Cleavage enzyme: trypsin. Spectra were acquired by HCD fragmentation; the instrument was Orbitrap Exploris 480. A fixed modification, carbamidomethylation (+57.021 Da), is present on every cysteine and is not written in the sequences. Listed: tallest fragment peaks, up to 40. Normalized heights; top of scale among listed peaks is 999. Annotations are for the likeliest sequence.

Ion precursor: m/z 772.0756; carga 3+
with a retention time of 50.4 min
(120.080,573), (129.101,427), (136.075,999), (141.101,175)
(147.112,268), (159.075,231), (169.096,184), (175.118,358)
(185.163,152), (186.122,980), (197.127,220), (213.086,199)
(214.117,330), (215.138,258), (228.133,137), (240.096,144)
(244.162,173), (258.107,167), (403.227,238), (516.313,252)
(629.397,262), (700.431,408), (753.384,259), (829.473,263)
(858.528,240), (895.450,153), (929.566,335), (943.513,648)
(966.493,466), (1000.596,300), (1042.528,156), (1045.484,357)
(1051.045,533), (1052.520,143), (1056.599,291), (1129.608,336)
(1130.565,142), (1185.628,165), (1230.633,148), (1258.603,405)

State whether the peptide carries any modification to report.
No, nothing to report.

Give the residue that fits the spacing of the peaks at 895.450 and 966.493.
Taking the difference yields 71.043, in agreement with alanine (A), residue mass 71.037.

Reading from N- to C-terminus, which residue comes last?
R = arginine.

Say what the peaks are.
[(175.118, "y1"), (403.227, "y3"), (516.313, "y4"), (629.397, "y5"), (700.431, "y6"), (829.473, "y7"), (943.513, "y8"), (1056.599, "y9"), (1185.628, "y10"), (1051.045, "y18++"), (214.117, "b2"), (895.450, "b8"), (966.493, "b9"), (1258.603, "b11"), (1042.528, "y18-NH3++"), (186.122, "a2"), (141.101, "internal-PA-CO"), (169.096, "internal-PA"), (197.127, "internal-VP"), (228.133, "internal-IN"), (136.075, "imm(Y)")]

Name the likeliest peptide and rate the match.
NVPARDEIAYEINEALIVER
Confidence: very strong
Not ruled out: n/a